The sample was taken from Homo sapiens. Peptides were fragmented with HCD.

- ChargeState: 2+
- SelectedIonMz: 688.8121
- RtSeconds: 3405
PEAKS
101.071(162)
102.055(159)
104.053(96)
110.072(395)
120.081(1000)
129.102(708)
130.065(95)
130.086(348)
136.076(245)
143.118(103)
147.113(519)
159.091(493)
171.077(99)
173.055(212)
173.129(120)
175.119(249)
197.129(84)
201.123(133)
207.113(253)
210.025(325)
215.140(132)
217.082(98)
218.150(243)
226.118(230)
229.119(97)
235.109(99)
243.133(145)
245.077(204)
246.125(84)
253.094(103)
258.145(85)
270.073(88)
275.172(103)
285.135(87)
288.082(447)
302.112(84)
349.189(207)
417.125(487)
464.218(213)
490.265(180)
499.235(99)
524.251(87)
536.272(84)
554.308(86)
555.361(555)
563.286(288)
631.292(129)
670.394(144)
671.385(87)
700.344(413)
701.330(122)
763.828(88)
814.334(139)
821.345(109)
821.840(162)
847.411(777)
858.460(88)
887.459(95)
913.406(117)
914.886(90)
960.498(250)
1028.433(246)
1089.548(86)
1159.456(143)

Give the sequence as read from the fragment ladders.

Precursor record: m/z 688.8121 | charge 2+ | neutral mass 1375.610 Da.

y-ion series, C-terminus onward, starting at 19.018 (water plus a proton):
y1 147.113: +128.095 = K
y2 218.150: +71.037 = A
y3 349.189: +131.039 = M
y4 464.218: +115.029 = D
y5 563.286: +99.068 = V
y6 700.344: +137.058 = H
y7 847.411: +147.067 = F
y8 960.498: +113.087 = L/I
y9 1089.548: +129.050 = E
Final y -> MH+: 287.07 = an unassigned stretch

Reading from the N-terminal end, the b series starts at a proton (1.007):
b2 173.055: +172.048 = a gap (could be D + G, in either order)
b3 288.082: +115.027 = D
b4 417.125: +129.043 = E
b ion 814.334: +397.209 = an unassigned stretch
b ion 913.406: +99.072 = V
b ion 1028.433: +115.027 = D
b ion 1159.456: +131.023 = M
MH+ minus water minus the last b ion: 199.15 = a gap (could be A + K, in either order)

Reading, N- to C-terminus: (172.048 Da)DELFHVDMAK (unresolved stretches are given as masses). Any L could be I.

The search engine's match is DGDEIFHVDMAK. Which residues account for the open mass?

- DG: calculated 172.048, observed 172.048
Total: 1375.608 Da calculated, 1375.610 Da from the precursor.

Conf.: 0.99
Matched peaks:
imm. F	120.081
y7	847.411
y1-H2O	129.102
y1	147.113
b4	417.125
b3	288.082
y6	700.344
imm. H	110.072
y1-NH3	130.086
y5	563.286
y8	960.498
b9	1028.433
y2	218.150
y4	464.218
b2	173.055
y3	349.189
DE internal	245.077
imm. E	102.055
EI internal	243.133
b10	1159.456
b7	814.334
y2-NH3	201.123
EI-CO internal	215.140
y11++	631.292
b8	913.406
DE-CO internal	217.082
imm. M	104.053
b3-H2O	270.073
FH internal	285.135
y9	1089.548
y9-H2O++	536.272